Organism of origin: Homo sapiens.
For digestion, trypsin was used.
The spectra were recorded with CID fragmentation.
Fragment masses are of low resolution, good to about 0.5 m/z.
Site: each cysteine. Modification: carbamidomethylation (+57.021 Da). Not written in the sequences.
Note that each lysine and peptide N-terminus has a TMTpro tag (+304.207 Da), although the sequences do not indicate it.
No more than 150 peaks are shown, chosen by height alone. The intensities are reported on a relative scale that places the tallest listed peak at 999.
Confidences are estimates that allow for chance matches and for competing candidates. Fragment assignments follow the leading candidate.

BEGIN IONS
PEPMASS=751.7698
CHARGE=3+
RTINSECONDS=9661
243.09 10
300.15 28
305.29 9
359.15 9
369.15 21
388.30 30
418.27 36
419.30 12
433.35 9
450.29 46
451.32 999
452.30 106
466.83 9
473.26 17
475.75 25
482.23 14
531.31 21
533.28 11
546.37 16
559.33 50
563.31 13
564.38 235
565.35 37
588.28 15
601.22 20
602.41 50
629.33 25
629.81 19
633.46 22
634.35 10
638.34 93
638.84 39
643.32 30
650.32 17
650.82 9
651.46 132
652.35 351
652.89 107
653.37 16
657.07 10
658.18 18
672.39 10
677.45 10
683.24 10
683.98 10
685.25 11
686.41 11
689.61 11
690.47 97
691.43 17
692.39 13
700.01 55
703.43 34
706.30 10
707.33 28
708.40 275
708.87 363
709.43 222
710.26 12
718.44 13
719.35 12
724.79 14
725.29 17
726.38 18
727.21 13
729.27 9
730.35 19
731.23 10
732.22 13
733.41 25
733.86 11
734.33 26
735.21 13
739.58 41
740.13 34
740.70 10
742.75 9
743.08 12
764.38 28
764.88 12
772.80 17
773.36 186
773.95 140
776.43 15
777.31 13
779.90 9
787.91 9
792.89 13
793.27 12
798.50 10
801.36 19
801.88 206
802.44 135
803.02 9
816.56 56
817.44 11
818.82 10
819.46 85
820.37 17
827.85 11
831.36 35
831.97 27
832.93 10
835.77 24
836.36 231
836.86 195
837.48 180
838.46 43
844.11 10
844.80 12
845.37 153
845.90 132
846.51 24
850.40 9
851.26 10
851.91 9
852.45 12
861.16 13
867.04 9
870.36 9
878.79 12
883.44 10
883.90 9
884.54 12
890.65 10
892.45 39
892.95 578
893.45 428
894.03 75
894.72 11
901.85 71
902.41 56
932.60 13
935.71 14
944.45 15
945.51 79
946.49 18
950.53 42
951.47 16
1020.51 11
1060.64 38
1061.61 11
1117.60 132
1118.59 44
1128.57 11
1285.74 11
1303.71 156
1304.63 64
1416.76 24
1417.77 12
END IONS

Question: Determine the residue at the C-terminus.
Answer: Lysine, K.

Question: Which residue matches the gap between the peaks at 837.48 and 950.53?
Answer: gap=113.05; residue=leucine or isoleucine (L/I); residue mass=113.08

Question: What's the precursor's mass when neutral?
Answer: Applying (m/z − 1.00728) × 3 yields 2252.288 Da.

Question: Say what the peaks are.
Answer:
m/z 418.27: b1
m/z 419.30: b1 13C
m/z 451.32: y1
m/z 452.30: y1 13C
m/z 475.75: y6²⁺
m/z 559.33: b8²⁺
m/z 564.38: y2
m/z 565.35: y2 13C
m/z 602.41: b3
m/z 633.46: y3-H2O
m/z 634.35: y3-H2O 13C
m/z 643.32: b9-H2O²⁺
m/z 651.46: y3
m/z 652.35: b9²⁺
m/z 690.47: y4-H2O
m/z 691.43: y4-H2O 13C
m/z 700.01: b10-H2O²⁺
m/z 703.43: b4
m/z 708.40: y4
m/z 708.87: b10²⁺
m/z 764.38: b11-H2O²⁺
m/z 773.36: b11²⁺
m/z 801.88: b12²⁺
m/z 816.56: b5
m/z 817.44: b5 13C
m/z 819.46: y5-H2O
m/z 820.37: y5-H2O 13C
m/z 836.36: b13-H2O²⁺
m/z 837.48: y5
m/z 838.46: y5 13C
m/z 845.37: b13²⁺
m/z 892.95: b14-H2O²⁺
m/z 945.51: b6
m/z 946.49: b6 13C
m/z 950.53: y6
m/z 951.47: y6 13C
m/z 1060.64: b7
m/z 1061.61: b7 13C
m/z 1117.60: b8
m/z 1303.71: b9
m/z 1304.63: b9 13C
m/z 1416.76: b10
m/z 1417.77: b10 13C

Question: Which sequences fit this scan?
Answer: ILATLEDGWLEGSLK, almost certain, 99%

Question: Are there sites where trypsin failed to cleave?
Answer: No site was missed.